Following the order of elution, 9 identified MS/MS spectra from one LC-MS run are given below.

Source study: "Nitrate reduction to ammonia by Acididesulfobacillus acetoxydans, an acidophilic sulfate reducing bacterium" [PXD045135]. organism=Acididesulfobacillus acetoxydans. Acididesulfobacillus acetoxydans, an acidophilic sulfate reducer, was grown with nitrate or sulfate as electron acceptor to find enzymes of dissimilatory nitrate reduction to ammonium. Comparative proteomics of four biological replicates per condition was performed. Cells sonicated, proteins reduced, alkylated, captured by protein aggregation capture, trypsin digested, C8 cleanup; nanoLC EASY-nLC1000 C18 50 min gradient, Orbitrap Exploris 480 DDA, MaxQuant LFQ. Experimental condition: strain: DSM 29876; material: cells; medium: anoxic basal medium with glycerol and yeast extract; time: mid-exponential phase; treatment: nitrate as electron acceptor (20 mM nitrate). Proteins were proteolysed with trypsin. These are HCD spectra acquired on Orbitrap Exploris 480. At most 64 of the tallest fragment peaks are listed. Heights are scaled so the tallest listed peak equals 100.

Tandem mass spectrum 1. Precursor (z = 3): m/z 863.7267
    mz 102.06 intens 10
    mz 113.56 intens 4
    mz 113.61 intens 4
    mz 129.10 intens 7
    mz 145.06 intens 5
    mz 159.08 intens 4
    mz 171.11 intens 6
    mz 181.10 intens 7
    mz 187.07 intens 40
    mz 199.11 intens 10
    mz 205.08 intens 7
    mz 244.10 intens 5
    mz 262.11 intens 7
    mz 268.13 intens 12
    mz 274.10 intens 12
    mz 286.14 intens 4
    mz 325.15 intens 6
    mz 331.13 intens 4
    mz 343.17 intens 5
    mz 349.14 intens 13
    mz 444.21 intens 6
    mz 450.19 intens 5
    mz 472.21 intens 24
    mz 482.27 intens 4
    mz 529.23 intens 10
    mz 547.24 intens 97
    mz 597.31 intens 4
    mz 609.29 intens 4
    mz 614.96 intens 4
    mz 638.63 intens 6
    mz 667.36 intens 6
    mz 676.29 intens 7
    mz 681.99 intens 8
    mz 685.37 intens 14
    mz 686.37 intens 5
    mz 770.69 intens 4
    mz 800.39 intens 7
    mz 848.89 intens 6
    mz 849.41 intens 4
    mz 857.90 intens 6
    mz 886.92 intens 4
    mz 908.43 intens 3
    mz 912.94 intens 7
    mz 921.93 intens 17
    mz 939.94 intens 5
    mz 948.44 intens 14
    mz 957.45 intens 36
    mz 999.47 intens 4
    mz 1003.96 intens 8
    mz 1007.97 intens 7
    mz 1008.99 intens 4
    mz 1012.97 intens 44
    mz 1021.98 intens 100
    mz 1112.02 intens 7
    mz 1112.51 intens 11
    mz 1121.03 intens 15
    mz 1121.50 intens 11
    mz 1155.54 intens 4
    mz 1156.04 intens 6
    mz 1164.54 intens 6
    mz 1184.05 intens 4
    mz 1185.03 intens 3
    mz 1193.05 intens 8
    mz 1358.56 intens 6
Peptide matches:
1) EGKGKNAPESGKAETDDGAAEPTSGEG (prob. 90%)
PTMs: none | Chemical formula: C103H165N31O47 | Protein's organism: Acididesulfobacillus acetoxydans
Peaks accounted for: 102.06: a1, 145.06: int(SG), 159.08: a2, 171.11: int(PT-CO), 181.10: int(PT-H2O), 187.07: b2, 199.11: int(PT), 205.08: y2, 244.10: y3-H2O, 262.11: y3, 268.13: int(PTS-H2O), 274.10: int(ESG), 286.14: int(PTS), 331.13: y4-H2O, 343.17: int(PTSG), 349.14: y4, 450.19: y5, 472.21: int(PTSGE), 482.27: b5-H2O, 529.23: y6-H2O, 547.24: y6, 597.31: b6-NH3, 667.36: b7-H2O, 676.29: y7, 685.37: b7, 800.39: b16 2+, 848.89: b17-H2O 2+, 857.90: b17 2+, 912.94: b19-H2O 2+, 921.93: b19 2+, 948.44: b20-H2O 2+, 957.45: b20 2+, 1012.97: b21-H2O 2+, 1021.98: b21 2+, 1112.02: b23-H2O 2+, 1112.51: b23-NH3 2+, 1121.03: b23 2+, 1155.54: b24-H2O 2+, 1156.04: b24-NH3 2+, 1164.54: b24 2+, 1184.05: b25-H2O 2+, 1193.05: b25 2+

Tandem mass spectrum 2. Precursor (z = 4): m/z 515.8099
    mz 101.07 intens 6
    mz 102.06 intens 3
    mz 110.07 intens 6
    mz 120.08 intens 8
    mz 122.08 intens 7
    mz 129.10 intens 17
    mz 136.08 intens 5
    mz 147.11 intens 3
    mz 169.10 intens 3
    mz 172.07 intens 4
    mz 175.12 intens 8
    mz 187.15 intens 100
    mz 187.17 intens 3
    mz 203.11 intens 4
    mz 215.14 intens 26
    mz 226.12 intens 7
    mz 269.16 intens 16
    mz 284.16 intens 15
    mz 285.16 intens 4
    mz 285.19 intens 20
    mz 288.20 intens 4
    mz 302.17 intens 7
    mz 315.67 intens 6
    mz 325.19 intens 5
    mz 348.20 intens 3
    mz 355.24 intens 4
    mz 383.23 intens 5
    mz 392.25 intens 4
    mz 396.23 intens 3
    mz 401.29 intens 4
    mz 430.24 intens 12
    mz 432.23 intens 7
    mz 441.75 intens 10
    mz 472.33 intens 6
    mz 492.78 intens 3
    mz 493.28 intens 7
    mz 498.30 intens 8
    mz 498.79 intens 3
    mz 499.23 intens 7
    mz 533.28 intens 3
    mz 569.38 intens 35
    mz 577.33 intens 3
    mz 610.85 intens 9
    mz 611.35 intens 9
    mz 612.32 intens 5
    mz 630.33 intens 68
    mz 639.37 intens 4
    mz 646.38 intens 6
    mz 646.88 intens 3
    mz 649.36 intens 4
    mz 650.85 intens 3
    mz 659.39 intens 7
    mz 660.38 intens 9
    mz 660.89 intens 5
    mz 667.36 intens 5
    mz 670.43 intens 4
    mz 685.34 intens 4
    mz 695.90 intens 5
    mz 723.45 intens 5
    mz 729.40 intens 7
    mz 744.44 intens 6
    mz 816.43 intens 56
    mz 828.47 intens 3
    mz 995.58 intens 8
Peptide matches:
1) KTYAIAPHIPAGVATPAILR (prob. 99%)
PTMs: none | Chemical formula: C96H158N26O24 | Protein's organism: Acididesulfobacillus acetoxydans
Peaks accounted for: 110.07: H immonium, 136.08: Y immonium, 175.12: y1, 226.12: int(PAG), 285.19: y5 2+, 288.20: y2, 325.19: int(PAGV), 348.20: int(PHI), 383.23: int(TPAI), 396.23: int(PAGVA), 401.29: y3, 441.75: b8 2+, 472.33: y4, 498.30: b9 2+, 569.38: y5, 577.33: b5, 610.85: b12 2+, 611.35: b12 2+ isotope, 660.38: b13 2+, 670.43: y6, 695.90: b14 2+, 723.45: y7-H2O, 995.58: b9

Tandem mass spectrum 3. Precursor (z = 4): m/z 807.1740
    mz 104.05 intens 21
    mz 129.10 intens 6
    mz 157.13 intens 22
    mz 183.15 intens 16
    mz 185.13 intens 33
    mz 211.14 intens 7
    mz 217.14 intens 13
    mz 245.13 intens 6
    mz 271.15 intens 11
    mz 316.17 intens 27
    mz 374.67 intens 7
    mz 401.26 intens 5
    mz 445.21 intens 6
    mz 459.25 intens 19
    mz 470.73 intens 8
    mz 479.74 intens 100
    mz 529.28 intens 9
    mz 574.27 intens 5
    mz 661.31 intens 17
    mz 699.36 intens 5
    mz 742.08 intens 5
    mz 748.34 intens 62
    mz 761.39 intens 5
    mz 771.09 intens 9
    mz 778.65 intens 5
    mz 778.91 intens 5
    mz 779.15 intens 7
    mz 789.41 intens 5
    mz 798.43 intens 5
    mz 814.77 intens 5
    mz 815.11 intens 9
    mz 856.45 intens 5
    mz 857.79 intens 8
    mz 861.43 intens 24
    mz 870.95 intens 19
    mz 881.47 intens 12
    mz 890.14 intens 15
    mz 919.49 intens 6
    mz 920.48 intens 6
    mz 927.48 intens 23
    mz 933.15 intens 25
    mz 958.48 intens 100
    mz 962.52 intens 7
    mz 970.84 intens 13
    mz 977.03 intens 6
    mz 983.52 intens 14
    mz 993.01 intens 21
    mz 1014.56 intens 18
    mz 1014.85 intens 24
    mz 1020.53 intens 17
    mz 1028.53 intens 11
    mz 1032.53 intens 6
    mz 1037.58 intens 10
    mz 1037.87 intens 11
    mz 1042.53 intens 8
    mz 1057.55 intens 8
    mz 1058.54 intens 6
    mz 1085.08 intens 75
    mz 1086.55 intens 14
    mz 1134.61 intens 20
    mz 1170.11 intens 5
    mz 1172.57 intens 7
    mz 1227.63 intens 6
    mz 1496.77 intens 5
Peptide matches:
1) LAMIETLDNGKPIRETTGIDVPLSSDHFR (prob. 99%)
PTMs: none | Chemical formula: C140H229N39O46S | Protein's organism: Acididesulfobacillus acetoxydans
Peaks accounted for: 104.05: M immonium, 157.13: a2, 183.15: int(PI-CO), 185.13: b2, 211.14: int(PI), 217.14: int(MI-CO), 245.13: int(MI), 316.17: b3, 374.67: y6 2+, 445.21: int(AMIE), 459.25: y3, 470.73: y8-H2O 2+, 479.74: y8 2+, 529.28: y9 2+, 574.27: y4, 661.31: y5, 748.34: y6, 778.91: y28 4+, 779.15: y28 4+ isotope, 856.45: y23 3+, 861.43: y7, 890.14: y24 3+, 933.15: y25 3+, 958.48: y8, 970.84: y26 3+, 1020.53: y18 2+, 1057.55: y9, 1058.54: b10, 1085.08: b20 2+, 1134.61: b21 2+, 1170.11: y21 2+, 1172.57: y10, 1227.63: y22 2+

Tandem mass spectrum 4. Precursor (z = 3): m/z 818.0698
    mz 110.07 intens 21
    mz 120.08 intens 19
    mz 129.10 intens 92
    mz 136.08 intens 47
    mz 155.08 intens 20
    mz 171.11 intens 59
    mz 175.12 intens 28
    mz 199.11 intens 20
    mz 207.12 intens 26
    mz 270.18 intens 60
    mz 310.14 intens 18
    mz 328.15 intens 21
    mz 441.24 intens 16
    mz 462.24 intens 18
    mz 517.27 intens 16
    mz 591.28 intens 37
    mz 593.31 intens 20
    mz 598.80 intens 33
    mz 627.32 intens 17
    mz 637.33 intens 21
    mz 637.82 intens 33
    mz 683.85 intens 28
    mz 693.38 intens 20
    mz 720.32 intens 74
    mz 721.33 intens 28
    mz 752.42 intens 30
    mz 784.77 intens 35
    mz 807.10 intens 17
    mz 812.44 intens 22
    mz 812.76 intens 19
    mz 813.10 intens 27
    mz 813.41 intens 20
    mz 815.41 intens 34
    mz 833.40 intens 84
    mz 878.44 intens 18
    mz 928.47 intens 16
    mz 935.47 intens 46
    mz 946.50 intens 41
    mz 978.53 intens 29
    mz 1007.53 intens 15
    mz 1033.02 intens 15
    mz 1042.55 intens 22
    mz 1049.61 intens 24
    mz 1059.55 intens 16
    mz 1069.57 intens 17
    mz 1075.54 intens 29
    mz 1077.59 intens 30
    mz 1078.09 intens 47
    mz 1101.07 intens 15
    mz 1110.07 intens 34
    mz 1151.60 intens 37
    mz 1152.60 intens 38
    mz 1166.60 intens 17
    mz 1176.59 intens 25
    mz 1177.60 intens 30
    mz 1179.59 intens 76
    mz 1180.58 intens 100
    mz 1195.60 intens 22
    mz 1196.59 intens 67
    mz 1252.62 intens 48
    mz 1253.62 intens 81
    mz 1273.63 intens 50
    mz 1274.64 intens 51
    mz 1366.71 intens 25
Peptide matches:
1) AYTTRVGEGPFPTELLEETGER (prob. 90%)
PTMs: none | Chemical formula: C107H166N28O38 | Protein's organism: Acididesulfobacillus acetoxydans
Peaks accounted for: 120.08: F immonium, 136.08: Y immonium, 175.12: y1, 207.12: a2, 310.14: int(PTE-H2O), 328.15: int(PTE), 441.24: int(PTEL), 462.24: y4, 591.28: y5, 593.31: b5, 637.33: y11 2+, 637.82: y11 2+ isotope, 720.32: y6, 815.41: y7-H2O, 833.40: y7, 878.44: b8, 928.47: y8-H2O, 935.47: b9, 946.50: y8, 1075.54: y9, 1101.07: y20-NH3 2+, 1151.60: a11, 1152.60: a11 isotope, 1176.59: y10, 1177.60: y10 isotope, 1179.59: b11, 1180.58: b11 isotope, 1273.63: y11, 1274.64: y11 isotope

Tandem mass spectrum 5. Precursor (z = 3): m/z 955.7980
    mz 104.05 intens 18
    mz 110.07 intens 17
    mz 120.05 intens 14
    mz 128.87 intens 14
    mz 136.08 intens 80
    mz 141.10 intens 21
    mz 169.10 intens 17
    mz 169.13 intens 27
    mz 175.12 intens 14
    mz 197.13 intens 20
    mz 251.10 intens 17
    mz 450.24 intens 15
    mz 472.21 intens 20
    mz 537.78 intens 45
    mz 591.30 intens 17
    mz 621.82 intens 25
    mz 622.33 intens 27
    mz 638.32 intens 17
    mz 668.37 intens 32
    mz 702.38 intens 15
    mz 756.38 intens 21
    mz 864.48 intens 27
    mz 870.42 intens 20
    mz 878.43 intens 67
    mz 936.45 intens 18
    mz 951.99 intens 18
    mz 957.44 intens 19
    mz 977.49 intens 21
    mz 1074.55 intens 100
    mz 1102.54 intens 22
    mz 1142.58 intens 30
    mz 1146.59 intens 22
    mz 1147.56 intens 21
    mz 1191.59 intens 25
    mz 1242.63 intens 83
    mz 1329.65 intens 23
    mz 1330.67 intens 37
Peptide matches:
1) ALDGDLGLNTGGMGTYSPAPVWTSEVEK (prob. 90%)
PTMs: none | Chemical formula: C125H193N31O44S | Protein's organism: Acididesulfobacillus acetoxydans
Peaks accounted for: 104.05: M immonium, 136.08: Y immonium, 141.10: int(PA-CO), 169.10: int(PA), 169.13: int(PV-CO), 197.13: int(PV), 251.10: int(YS), 472.21: b5, 537.78: y9 2+, 591.30: y5, 621.82: y11 2+, 622.33: y11 2+ isotope, 878.43: y7, 977.49: y8, 1074.55: y9, 1242.63: y11, 1329.65: y12

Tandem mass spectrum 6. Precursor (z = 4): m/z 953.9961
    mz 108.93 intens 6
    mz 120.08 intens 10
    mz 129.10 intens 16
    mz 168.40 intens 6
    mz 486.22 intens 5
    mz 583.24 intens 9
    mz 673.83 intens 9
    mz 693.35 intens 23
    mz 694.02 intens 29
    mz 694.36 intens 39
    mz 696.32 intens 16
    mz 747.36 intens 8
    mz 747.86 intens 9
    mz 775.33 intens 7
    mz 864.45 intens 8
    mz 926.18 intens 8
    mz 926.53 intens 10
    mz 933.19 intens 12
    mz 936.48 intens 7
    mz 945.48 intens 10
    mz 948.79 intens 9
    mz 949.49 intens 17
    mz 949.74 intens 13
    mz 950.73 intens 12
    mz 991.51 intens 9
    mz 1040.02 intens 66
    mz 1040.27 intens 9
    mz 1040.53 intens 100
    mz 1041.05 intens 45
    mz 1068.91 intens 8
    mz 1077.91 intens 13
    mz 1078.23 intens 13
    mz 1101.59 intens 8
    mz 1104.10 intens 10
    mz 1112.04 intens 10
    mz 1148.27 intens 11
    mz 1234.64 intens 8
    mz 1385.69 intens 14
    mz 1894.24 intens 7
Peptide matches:
1) EMNHALPEDPVLFLKPPSALLDPEAEIERPAMSR (prob. 90%)
PTMs: none | Chemical formula: C169H270N44O52S2 | Protein's organism: Acididesulfobacillus acetoxydans
Peaks accounted for: 120.08: F immonium, 583.24: b5, 673.83: b12 2+, 693.35: y12 2+, 696.32: b6, 747.36: b13 2+, 747.86: b13 2+ isotope, 926.18: y25 3+, 949.49: precursor-H2O 4+, 949.74: precursor-NH3 4+, 991.51: y18 2+, 1040.02: y19 2+, 1040.53: y19 2+ isotope, 1104.10: y20 2+, 1385.69: y12

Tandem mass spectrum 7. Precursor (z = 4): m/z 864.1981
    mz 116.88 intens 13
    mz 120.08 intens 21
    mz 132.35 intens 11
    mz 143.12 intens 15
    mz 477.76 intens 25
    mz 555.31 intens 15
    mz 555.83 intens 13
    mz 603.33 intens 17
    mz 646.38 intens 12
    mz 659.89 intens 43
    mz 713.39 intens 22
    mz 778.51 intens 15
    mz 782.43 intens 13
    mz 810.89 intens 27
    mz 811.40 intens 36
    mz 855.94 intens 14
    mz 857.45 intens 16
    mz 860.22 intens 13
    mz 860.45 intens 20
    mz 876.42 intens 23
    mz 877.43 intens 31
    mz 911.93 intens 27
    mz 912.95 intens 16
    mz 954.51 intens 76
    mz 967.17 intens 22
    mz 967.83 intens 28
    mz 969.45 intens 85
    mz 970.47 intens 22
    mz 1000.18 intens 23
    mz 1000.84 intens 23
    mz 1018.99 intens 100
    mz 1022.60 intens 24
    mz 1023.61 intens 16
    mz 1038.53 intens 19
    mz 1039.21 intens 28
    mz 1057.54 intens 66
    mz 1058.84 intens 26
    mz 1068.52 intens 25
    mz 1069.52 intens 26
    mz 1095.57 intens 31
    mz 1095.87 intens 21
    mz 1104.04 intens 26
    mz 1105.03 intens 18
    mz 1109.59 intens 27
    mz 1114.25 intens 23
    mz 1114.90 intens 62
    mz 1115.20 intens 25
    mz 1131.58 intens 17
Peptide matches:
1) LGIGDVTRPLPQAVVDAMQEAVAEMGRPETFR (prob. 90%)
PTMs: none | Chemical formula: C149H245N43O47S2 | Protein's organism: Acididesulfobacillus acetoxydans
Peaks accounted for: 120.08: F immonium, 143.12: a2, 555.31: b6, 659.89: b13 2+, 810.89: y14 2+, 811.40: y22 3+, 876.42: y15 2+, 911.93: y16 2+, 967.17: y26 3+, 969.45: y17 2+, 1000.18: y27 3+, 1018.99: y18 2+, 1022.60: b10, 1038.53: y28 3+, 1057.54: y29 3+, 1068.52: y19 2+, 1104.04: y20 2+, 1114.25: y31 3+

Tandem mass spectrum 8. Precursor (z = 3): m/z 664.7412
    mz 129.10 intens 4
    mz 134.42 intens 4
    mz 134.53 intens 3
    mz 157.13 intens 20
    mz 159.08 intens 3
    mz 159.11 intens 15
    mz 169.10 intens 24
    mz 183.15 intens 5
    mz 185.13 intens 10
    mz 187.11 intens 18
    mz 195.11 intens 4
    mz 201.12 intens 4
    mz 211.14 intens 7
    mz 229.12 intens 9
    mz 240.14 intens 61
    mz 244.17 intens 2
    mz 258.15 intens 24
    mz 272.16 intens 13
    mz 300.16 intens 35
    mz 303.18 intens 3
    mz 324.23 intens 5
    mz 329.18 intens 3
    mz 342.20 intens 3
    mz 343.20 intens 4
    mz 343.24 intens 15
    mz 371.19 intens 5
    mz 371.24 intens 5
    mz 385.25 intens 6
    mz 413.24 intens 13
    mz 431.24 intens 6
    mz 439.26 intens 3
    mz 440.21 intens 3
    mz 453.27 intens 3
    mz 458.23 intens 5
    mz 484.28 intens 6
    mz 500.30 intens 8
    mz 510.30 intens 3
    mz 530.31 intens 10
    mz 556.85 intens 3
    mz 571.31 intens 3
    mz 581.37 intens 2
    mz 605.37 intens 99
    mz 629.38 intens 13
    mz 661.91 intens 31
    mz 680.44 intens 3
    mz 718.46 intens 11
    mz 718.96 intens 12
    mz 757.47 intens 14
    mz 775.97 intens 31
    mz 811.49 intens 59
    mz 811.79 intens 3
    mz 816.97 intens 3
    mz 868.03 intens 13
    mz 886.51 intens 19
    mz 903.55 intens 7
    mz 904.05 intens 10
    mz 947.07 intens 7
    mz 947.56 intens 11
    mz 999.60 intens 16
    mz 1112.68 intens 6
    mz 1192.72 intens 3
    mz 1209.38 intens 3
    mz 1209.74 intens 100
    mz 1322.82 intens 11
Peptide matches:
1) VSAIADILPILEKVVQAGR (prob. 99%)
PTMs: none | Chemical formula: C90H158N24O26 | Protein's organism: Acididesulfobacillus acetoxydans
Peaks accounted for: 157.13: int(AI-CO), 159.08: int(SA), 159.11: a2, 169.10: b2-H2O, 183.15: int(LP-CO), 185.13: int(AI), 187.11: b2, 201.12: int(DI-CO), 211.14: int(LP), 229.12: int(DI), 240.14: b3-H2O, 258.15: b3, 272.16: int(SAI), 300.16: int(IAD), 303.18: y3, 324.23: int(ILP), 342.20: int(DIL), 343.20: int(SAIA), 413.24: int(IADI), 431.24: y4, 439.26: int(DILP), 453.27: int(PILE), 500.30: y9 2+, 530.31: y5, 556.85: y10 2+, 581.37: int(PILEK), 605.37: y11 2+, 629.38: y6, 661.91: y12 2+, 680.44: int(PILEKV), 718.46: y13 2+, 718.96: y13 2+ isotope, 757.47: y7, 775.97: y14 2+, 811.49: y15 2+, 868.03: y16 2+, 886.51: y8, 903.55: y17 2+, 947.07: y18 2+, 947.56: y18 2+ isotope, 999.60: y9, 1112.68: y10, 1192.72: y11-NH3, 1209.74: y11, 1322.82: y12

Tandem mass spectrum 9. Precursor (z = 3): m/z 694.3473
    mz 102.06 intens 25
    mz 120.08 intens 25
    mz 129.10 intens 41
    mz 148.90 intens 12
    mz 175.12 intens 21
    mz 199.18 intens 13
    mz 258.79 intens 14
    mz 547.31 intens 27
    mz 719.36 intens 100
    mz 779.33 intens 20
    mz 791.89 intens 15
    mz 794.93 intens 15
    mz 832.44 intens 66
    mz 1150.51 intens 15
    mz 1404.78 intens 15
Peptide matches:
1) VFGMGESAIEEVLGDLMQR (prob. 90%)
PTMs: none | Chemical formula: C89H145N23O30S2 | Protein's organism: Acididesulfobacillus acetoxydans
Peaks accounted for: 102.06: E immonium, 120.08: F immonium, 175.12: y1, 547.31: y4, 719.36: y6, 832.44: y7, 1150.51: b11